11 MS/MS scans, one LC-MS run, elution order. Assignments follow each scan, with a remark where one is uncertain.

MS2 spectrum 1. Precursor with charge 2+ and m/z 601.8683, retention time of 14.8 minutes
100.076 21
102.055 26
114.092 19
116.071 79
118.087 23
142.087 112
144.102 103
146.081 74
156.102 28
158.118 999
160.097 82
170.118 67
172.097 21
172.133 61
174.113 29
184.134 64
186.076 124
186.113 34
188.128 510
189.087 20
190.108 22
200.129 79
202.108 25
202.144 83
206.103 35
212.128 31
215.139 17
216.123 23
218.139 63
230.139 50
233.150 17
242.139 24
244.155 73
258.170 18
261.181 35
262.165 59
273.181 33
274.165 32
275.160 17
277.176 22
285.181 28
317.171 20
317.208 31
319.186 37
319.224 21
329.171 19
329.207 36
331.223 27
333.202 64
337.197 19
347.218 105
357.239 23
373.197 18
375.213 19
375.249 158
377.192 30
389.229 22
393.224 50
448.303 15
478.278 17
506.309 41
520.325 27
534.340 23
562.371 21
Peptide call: not identified

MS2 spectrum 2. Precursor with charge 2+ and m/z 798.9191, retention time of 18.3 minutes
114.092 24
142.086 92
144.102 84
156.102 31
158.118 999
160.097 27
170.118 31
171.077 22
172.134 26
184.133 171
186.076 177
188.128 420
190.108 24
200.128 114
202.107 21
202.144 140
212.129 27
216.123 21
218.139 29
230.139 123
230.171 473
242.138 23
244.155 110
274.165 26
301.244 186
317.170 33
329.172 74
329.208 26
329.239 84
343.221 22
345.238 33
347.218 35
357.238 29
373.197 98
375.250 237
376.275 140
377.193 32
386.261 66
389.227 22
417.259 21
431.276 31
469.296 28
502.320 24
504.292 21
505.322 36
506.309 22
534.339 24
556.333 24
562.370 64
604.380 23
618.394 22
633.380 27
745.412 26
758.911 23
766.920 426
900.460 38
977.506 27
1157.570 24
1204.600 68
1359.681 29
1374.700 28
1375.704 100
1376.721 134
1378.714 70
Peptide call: (tmt)-VGM(ox)SSEQQEK(tmt)
Probability correct: 0.90
Elemental formula: C60[13C]8H115N15[15N]2O24S
Protein match: Ankyrin-3 (Ank3, G5E8K5)
Stretches of unproven order: M3-S4, S5-Q7
Fragment annotation:
cleaved tag 230.17
a1+ 301.24
b1+ 329.24
y1+ 376.28
b2+ 386.26
b3-CH4SO+ 469.30
y2+ 505.32
b4-CH4SO+ 556.33
y3+ 633.38
prec-CH4SO++ 766.92
b7-CH4SO+ 900.46
y6+ 977.51
b9-CH4SO+ 1157.57
y9-CH4SO+ 1204.60

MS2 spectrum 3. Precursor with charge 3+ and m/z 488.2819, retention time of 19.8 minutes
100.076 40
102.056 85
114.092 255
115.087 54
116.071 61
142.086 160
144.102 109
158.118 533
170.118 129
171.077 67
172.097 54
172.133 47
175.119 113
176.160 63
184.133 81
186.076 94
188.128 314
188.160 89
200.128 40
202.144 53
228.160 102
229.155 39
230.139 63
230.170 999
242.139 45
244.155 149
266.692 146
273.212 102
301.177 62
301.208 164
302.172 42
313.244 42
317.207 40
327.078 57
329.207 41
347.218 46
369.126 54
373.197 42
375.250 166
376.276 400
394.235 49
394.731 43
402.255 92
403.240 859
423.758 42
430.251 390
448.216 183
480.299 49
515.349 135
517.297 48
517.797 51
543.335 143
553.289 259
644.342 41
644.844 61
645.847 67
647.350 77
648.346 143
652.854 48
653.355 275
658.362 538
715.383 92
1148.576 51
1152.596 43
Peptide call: (tmt)-AELDGSERK(tmt)
Probability correct: 0.99
Elemental formula: C56[13C]8H109N15[15N]2O21
Stretches of unproven order: S6-E7
Fragment annotation:
imm(E) 102.06
cleaved tag 230.17
y2++ 266.69
a1+ 273.21
b1+ 301.21
y1+ 376.28
y5-H2O++ 394.24
y5-NH3++ 394.73
a2+ 402.26
y5++ 403.24
b2+ 430.25
y2-NH3+ 515.35
y7++ 517.30
y7++ iso1 517.80
b3+ 543.34
b4+ 658.36
b5+ 715.38

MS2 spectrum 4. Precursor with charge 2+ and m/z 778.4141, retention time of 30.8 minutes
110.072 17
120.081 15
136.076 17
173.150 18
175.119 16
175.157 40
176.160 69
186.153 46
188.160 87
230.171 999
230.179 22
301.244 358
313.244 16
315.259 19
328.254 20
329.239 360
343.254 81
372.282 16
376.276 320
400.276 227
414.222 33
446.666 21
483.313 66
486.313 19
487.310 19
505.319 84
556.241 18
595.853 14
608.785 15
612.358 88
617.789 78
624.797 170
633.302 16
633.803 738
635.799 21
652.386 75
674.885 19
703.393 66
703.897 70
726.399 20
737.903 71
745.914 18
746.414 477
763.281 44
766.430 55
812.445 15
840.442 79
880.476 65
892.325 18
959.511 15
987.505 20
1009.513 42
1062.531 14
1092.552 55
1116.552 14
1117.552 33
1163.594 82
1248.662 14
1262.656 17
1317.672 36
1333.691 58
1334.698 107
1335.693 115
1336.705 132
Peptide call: (tmt)-VAM(ox)ENNFEK(tmt)
Probability correct: 0.99
Elemental formula: C62[13C]8H112N14[15N]2O21S
Protein match: Xin actin-binding repeat-containing protein 2 (Xirp2, Q4U4S6)
Stretches of unproven order: none
Fragment annotation:
imm(F) 120.08
cleaved tag 230.17
a1+ 301.24
b1+ 329.24
a2+ 372.28
y1+ 376.28
b2+ 400.28
b3-CH4SO+ 483.31
y2-H2O+ 487.31
y2+ 505.32
b4-CH4SO+ 612.36
y3+ 652.39
b5-CH4SO+ 726.40
prec-CH4SO++ 746.41
y4+ 766.43
b6-CH4SO+ 840.44
y5+ 880.48
b7-CH4SO+ 987.51
y6+ 1009.51
y7-CH4SO+ 1092.55
b8-CH4SO+ 1116.55
y8-CH4SO+ 1163.59

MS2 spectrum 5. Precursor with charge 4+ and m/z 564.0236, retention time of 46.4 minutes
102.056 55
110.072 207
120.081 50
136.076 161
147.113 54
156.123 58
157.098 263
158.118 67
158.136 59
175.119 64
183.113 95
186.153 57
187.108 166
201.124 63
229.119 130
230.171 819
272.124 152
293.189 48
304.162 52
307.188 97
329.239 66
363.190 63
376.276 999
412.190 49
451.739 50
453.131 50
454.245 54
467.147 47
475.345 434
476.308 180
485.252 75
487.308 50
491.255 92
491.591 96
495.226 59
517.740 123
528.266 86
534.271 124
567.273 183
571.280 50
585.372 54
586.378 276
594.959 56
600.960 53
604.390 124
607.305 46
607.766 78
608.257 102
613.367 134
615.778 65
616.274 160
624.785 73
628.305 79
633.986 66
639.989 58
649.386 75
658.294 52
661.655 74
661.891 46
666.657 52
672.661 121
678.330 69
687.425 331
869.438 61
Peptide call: unidentified

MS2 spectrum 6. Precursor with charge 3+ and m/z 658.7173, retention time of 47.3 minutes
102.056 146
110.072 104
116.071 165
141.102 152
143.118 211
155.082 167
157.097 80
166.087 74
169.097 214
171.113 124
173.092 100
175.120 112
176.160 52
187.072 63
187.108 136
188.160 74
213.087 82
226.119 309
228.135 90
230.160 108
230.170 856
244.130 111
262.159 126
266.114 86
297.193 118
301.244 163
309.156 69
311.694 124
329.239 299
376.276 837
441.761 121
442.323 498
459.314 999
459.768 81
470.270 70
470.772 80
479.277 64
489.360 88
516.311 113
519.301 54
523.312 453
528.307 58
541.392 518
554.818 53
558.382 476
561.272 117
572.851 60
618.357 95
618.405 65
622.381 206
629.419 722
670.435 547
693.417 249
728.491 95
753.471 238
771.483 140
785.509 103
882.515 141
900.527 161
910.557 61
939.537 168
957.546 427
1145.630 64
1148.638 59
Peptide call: (tmt)-VLVETEGPAGVAVM(ox)K(tmt)
Probability correct: 0.99
Elemental formula: C82[13C]8H154N18[15N]2O26S
Protein match: Enoyl-CoA delta isomerase 1, mitochondrial (Eci1, P42125)
Stretches of unproven order: P8-V11
Fragment annotation:
imm(E) 102.06
int. PA-CO 141.10
int. VA-CO 143.12
int. GP 155.08
int. GV 157.10
int. PA 169.10
int. VA 171.11
int. EG 187.07
int. GPA 226.12
int. AGV 228.14
y2-CH4SO++ 230.16
cleaved tag 230.17
y2++ 262.16
a1+ 301.24
y3++ 311.69
b1+ 329.24
y1+ 376.28
b2+ 442.32
y2-CH4SO+ 459.31
y2+ 523.31
b3+ 541.39
y3-CH4SO+ 558.38
y3+ 622.38
y4-CH4SO+ 629.42
b4+ 670.44
y4+ 693.42
y5-CH4SO+ 728.49
b5-H2O+ 753.47
b5+ 771.48
y6-CH4SO+ 785.51
b6-H2O+ 882.52
b6+ 900.53
b7-H2O+ 939.54
b7+ 957.55

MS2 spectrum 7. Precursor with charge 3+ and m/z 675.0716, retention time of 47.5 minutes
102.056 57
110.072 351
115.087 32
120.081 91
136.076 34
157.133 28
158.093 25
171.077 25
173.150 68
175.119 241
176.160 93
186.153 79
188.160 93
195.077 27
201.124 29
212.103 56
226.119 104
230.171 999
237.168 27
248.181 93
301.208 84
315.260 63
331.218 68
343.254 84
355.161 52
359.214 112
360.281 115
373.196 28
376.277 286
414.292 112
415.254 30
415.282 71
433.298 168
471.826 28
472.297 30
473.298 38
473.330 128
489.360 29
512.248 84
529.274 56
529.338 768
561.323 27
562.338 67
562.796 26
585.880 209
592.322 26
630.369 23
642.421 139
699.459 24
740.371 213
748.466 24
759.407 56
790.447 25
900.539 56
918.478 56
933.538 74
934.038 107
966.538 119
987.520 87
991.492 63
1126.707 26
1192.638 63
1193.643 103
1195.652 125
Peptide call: (tmt)-ELK(tmt)IDIIPNPQER
Probability correct: 0.99
Elemental formula: C85[13C]8H157N21[15N]2O26
Protein match: Heat shock protein HSP 90-beta (Hsp90ab1, P11499)
Stretches of unproven order: P8-N9, P10-E12
Fragment annotation:
imm(E) 102.06
y1-NH3+ 158.09
y1+ 175.12
cleaved tag 230.17
a1+ 331.22
int. PQE 355.16
b1+ 359.21
b3++ 415.28
b4++ 471.83
b2+ 472.30
y4-NH3+ 512.25
y4+ 529.27
b5++ 529.34
b6++ 585.88
b7++ 642.42
int. LK(tmt)ID 699.46
y6+ 740.37
y8+ 966.54

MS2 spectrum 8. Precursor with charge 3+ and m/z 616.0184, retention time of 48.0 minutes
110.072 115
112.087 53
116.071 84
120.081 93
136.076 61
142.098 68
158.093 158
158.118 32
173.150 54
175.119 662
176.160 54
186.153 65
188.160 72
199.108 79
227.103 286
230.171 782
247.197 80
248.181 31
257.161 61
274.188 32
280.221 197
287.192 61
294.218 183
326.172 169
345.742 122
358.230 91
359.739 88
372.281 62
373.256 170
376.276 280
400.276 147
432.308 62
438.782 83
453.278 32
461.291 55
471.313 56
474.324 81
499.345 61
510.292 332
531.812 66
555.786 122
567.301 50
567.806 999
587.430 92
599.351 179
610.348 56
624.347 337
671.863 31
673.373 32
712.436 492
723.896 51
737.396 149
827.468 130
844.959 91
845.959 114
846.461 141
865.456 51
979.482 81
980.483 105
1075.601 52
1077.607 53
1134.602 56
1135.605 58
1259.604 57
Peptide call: (tmt)-K(tmt)MWDDLPEVVR
Probability correct: 0.99
Elemental formula: C78[13C]8H138N18[15N]2O22S
Protein match: D-beta-hydroxybutyrate dehydrogenase, mitochondrial (Bdh1, Q80XN0)
Stretches of unproven order: W3-D4, P7-E8
Fragment annotation:
imm(R-NH3) 112.09
y1-NH3+ 158.09
y1+ 175.12
int. PE-CO 199.11
int. PE 227.10
cleaved tag 230.17
y2-NH3+ 257.16
y2+ 274.19
b1++ 294.22
int. DLP 326.17
b2++ 359.74
y3+ 373.26
b4++ 510.29
y9-H2O++ 555.79
b5++ 567.81
b1+ 587.43
y5+ 599.35
b6++ 624.35
y6+ 712.44
b8++ 737.40
y7+ 827.47
b5+ 1134.60
b5+ iso1 1135.61
y10+ 1259.60

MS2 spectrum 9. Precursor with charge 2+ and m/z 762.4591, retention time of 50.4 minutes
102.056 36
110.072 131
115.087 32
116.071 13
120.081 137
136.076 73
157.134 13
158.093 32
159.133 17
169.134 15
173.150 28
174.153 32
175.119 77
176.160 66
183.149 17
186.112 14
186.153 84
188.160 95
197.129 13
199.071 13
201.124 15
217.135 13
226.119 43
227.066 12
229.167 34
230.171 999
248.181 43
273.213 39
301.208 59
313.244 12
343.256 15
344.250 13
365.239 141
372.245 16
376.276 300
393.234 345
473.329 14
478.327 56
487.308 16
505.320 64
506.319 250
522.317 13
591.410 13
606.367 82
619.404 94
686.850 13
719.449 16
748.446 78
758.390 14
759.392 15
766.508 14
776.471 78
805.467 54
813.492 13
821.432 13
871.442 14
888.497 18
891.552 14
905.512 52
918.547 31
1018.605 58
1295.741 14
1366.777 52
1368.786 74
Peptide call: (tmt)-YIIEGLTEK(tmt)
Probability correct: 0.99
Elemental formula: C65[13C]8H120N12[15N]2O20
Protein match: Integrator complex subunit 10 (Ints10, Q8K2A7)
Stretches of unproven order: none
Fragment annotation:
imm(E) 102.06
imm(Y) 136.08
cleaved tag 230.17
a1+ 365.24
y1+ 376.28
b1+ 393.23
a2+ 478.33
y2-H2O+ 487.31
y2+ 505.32
b2+ 506.32
a3+ 591.41
y3+ 606.37
b3+ 619.40
y4+ 719.45
b4+ 748.45
y5+ 776.47
b5+ 805.47
y6-NH3+ 888.50
y6+ 905.51
b6+ 918.55
y7+ 1018.61

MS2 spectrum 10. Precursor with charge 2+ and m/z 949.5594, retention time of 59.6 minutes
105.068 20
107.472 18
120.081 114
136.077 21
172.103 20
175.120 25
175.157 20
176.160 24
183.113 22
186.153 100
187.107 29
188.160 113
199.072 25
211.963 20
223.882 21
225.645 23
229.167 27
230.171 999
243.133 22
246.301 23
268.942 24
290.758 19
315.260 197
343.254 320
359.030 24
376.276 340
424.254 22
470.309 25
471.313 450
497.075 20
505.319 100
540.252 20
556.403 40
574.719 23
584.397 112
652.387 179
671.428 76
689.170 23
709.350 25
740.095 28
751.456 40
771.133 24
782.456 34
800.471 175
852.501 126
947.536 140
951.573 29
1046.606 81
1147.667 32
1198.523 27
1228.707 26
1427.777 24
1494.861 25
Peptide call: (tmt)-LQLSEFVTVFEK(tmt)
Probability correct: 0.99
Elemental formula: C84[13C]8H146N16[15N]2O24
Protein match: Triacylglycerol hydrolase DDHD2 (Ddhd2, Q80Y98)
Stretches of unproven order: none
Fragment annotation:
imm(F) 120.08
cleaved tag 230.17
a1+ 315.26
b1+ 343.25
y1+ 376.28
b2+ 471.31
y2+ 505.32
a3+ 556.40
b3+ 584.40
y3+ 652.39
b4+ 671.43
y4+ 751.46
b5-H2O+ 782.46
b5+ 800.47
y5+ 852.50
b6+ 947.54
y6+ 951.57
b7+ 1046.61
b9-H2O+ 1228.71

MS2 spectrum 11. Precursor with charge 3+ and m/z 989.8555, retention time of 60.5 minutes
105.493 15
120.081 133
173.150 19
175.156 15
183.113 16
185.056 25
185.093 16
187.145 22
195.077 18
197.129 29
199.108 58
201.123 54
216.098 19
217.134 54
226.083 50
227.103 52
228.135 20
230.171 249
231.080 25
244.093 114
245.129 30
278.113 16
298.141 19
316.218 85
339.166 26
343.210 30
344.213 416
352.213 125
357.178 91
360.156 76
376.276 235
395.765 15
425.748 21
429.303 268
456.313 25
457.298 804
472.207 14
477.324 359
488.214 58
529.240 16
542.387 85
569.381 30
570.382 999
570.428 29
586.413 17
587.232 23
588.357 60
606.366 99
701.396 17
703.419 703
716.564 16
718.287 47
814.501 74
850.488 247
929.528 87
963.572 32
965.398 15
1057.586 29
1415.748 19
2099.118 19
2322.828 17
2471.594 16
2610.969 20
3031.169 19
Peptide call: (tmt)-NIIPFDQM(ox)TIDDLNEIFPETK(tmt)
Probability correct: 0.99
Elemental formula: C128[13C]8H213N27[15N]2O42S
Protein match: ATP synthase peripheral stalk subunit d, mitochondrial (Atp5pd, Q9DCX2)
Stretches of unproven order: P4-F5, M8-E15
Fragment annotation:
imm(F) 120.08
int. PE-CO 199.11
int. DQ-CO 216.10
int. PF-CO 217.13
int. PE 227.10
int. LN 228.14
cleaved tag 230.17
int. DQ 244.09
int. PF 245.13
a1+ 316.22
int. LNE-H2O 339.17
y4-H2O++ 343.21
b1+ 344.21
y4++ 352.21
int. LNE 357.18
int. PFD 360.16
y1+ 376.28
y5++ 425.75
a2+ 429.30
b2+ 457.30
int. DLNE 472.21
y2+ 477.32
int. PFDQ 488.21
a3+ 542.39
b3+ 570.38
y3-H2O+ 588.36
y3+ 606.37
y4+ 703.42
b5+ 814.50
y5+ 850.49
b6+ 929.53
y6+ 963.57
b7+ 1057.59

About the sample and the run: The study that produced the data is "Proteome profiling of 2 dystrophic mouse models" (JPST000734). Source organism: Mus musculus. Sample details: strain: C57BL/6 background; material: tibialis anterior muscle; health: mixed: healthy and Duchenne muscular dystrophy models; time: 80 weeks of age; multiplexed genotypes: wild type, mdx, mdx52 (3 mice each); fraction: IEF fraction 57. Peptides were generated by digestion with trypsin. The mass spectrometer used was Q Exactive, with HCD as the fragmentation method.